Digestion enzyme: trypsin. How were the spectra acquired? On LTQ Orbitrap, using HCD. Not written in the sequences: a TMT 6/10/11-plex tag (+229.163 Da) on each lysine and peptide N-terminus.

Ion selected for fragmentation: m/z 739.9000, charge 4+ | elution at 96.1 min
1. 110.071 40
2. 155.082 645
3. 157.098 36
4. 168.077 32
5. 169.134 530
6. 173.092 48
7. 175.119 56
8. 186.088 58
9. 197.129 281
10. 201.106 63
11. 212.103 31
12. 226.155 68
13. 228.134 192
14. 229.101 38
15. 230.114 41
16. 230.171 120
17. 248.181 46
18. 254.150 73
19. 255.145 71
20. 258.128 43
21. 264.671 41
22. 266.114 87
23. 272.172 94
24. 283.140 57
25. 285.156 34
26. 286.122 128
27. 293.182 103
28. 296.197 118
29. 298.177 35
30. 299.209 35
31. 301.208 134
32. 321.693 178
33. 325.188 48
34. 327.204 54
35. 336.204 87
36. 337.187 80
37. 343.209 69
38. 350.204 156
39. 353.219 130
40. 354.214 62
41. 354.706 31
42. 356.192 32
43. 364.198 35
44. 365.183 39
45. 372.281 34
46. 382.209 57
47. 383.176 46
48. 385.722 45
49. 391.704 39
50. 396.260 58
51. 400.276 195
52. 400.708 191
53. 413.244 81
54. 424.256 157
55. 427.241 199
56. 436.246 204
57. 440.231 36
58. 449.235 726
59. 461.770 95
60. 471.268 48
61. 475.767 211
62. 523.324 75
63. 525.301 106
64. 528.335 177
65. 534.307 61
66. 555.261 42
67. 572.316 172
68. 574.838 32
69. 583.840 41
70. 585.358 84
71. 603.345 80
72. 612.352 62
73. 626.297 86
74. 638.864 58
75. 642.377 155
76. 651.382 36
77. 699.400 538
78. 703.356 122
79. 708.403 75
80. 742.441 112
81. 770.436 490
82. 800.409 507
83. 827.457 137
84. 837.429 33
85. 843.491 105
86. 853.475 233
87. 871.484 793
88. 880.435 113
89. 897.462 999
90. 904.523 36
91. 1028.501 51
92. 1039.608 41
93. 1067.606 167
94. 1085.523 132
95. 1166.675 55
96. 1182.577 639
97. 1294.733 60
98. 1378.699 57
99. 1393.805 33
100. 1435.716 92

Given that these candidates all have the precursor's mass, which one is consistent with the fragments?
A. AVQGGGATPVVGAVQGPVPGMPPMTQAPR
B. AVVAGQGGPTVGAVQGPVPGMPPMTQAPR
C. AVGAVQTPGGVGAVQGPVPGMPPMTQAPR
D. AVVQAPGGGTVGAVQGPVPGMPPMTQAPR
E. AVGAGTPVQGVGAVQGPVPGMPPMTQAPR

A, i.e. AVQGGGATPVVGAVQGPVPGMPPMTQAPR. The b and y ion matches total 27 for A, 21 for B, 22 for C, 21 for D and 23 for E.

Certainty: almost certain, 99%
Fragment annotation: 155.082 = GP internal; 157.098 = VG internal; 169.134 = PV-CO internal; 173.092 = AT internal; 175.119 = y1; 186.088 = QG internal; 197.129 = PV internal; 201.106 = MP-CO internal; 212.103 = TQ-H2O internal; 228.134 = VQ internal; 229.101 = MP internal; 230.114 = TQ internal; 230.171 = intact tag; 254.150 = GPV internal; 255.145 = y2-NH3; 272.172 = y2; 283.140 = QGP internal; 285.156 = VQG internal; 286.122 = PGM internal; 296.197 = PVV internal; 298.177 = TPV internal; 301.208 = b1; 327.204 = VVGA internal; 343.209 = y3; 353.219 = PVVG internal; 356.192 = GAVQ internal; 372.281 = a2; 382.209 = VQGP internal; 383.176 = PGMP internal; 391.704 = y7-H2O++; 400.276 = b2; 400.708 = y7++; 424.256 = PVVGA internal; 440.231 = y8-H2O++; 449.235 = y8++; 471.268 = y4; 523.324 = PVVGAV internal; 528.335 = b3; 555.261 = PPMTQ internal; 572.316 = y5; 585.358 = b4; 626.297 = PPMTQA internal; 642.377 = b5; 699.400 = b6; 703.356 = y6; 742.441 = a7; 770.436 = b7; 800.409 = y7; 843.491 = a8; 853.475 = b8-H2O; 871.484 = b8; 880.435 = y8-NH3; 897.462 = y8; 1028.501 = y9; 1039.608 = a10; 1067.606 = b10; 1085.523 = y10; 1166.675 = b11; 1182.577 = y11; 1294.733 = b13; 1378.699 = y13; 1393.805 = b14; 1435.716 = y14